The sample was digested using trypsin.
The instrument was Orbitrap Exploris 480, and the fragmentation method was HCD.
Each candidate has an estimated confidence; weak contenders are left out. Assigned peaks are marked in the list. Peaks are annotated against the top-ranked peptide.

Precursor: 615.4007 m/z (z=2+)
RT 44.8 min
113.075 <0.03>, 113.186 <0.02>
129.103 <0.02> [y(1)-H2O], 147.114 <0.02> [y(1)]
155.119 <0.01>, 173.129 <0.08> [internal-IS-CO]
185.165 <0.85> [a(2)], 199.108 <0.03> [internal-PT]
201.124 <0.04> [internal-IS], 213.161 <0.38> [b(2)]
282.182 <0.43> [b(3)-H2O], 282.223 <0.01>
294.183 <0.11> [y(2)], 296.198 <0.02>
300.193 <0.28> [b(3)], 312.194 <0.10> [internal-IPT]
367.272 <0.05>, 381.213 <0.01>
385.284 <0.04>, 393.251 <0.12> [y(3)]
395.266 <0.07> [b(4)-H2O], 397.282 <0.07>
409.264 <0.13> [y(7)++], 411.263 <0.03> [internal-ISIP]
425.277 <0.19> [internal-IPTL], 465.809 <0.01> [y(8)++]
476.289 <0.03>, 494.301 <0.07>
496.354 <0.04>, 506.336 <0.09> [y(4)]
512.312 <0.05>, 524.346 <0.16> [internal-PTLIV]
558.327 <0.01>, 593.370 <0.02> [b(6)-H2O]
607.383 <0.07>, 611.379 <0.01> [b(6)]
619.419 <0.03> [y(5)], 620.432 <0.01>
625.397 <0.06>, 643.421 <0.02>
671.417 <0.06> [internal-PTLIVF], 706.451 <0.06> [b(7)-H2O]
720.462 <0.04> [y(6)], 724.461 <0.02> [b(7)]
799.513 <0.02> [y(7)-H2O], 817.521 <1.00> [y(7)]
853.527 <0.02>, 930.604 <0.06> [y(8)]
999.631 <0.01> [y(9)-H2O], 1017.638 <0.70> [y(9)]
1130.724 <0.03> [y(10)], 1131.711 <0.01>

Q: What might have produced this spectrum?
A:
1) VISIPTLIVFK (prob. 0.99)

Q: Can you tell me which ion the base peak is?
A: m/z 817.521 is y(7): the last 7 residues (PTLIVFK), charge 1+.